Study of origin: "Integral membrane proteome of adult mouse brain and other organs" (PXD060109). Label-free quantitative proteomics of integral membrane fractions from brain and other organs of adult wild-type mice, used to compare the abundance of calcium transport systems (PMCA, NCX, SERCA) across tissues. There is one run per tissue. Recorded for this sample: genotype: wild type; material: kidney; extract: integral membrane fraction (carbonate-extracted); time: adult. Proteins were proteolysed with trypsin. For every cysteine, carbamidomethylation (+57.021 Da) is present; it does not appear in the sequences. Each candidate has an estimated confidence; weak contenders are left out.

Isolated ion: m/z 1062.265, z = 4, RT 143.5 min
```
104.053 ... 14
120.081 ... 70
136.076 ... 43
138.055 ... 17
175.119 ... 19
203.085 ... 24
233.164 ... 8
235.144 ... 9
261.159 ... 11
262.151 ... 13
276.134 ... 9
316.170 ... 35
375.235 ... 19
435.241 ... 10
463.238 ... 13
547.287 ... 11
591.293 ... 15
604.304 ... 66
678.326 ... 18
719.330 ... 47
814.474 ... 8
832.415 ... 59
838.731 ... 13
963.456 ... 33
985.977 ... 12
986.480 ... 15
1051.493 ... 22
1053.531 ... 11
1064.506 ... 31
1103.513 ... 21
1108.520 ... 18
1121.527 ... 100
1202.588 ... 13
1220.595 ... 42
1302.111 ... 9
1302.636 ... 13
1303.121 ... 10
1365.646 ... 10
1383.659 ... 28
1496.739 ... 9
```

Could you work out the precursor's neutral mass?
Using (m/z − 1.00728) × 4, the mass is 4245.031 Da.

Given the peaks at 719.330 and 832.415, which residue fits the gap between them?
Measured gap 113.085 versus residue mass 113.084: a match to leucine or isoleucine (L/I).

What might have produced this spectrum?
MALFQSPTYTQPHQGPSVMLSTEAFLYVGTMLDGGDLSR, probability 99%

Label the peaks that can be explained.
| m/z | ion |
|---|---|
| 175.12 | y1 |
| 262.15 | y2 |
| 375.24 | y3 |
| 547.29 | y5 |
| 604.30 | y6 |
| 719.33 | y7 |
| 832.42 | y8 |
| 963.46 | y9 |
| 1064.51 | y10 |
| 1121.53 | y11 |
| 1220.60 | y12 |
| 1383.66 | y13 |
| 1496.74 | y14 |
| 203.09 | b2 |
| 316.17 | b3 |
| 463.24 | b4 |
| 591.29 | b5 |
| 678.33 | b6 |
| 1365.65 | b12 |
| 985.98 | b18++ |
| 1051.49 | b19++ |
| 1302.11 | b24++ |
| 1103.51 | y11-H2O |
| 1202.59 | y12-H2O |
| 435.24 | a4 |
| 233.16 | int. LF-CO |
| 261.16 | int. LF |
| 276.13 | int. FQ |
| 104.05 | imm M |
| 120.08 | imm F |
| 136.08 | imm Y |
| 986.48 | b18++ isotope |

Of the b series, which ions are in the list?
b2, b3, b4, b5, b6, b12, b18, b19 and b24.

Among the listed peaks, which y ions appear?
y1, y2, y3, y5, y6, y7, y8, y9, y10, y11, y12, y13 and y14.

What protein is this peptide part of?
Uromodulin (Umod, Q91X17), residues 461 to 499.

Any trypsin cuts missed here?
Zero.